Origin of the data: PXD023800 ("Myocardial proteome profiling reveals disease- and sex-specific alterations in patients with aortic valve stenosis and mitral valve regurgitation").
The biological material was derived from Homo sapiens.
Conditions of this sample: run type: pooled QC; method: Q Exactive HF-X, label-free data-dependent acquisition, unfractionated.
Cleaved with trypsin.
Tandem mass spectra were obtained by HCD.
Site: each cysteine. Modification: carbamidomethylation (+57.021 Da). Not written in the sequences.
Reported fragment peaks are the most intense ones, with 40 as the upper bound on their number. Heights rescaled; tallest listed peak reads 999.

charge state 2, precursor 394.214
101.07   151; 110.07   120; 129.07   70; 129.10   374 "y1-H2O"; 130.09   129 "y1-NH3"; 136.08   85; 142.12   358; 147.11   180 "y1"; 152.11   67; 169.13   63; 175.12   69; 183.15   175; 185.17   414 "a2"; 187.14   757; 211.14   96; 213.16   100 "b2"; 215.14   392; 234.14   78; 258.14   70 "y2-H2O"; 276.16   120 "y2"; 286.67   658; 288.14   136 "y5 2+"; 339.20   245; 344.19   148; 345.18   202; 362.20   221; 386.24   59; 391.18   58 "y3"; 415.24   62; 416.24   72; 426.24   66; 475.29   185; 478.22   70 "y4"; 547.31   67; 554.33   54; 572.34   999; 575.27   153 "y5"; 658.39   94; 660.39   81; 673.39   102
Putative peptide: LVPSDEK 0.98
Mods: none
Chemical formula: C34H58N8O13
Monoisotopic mass: 786.4123 Da
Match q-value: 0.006
Precursor neutral mass: 786.413 Da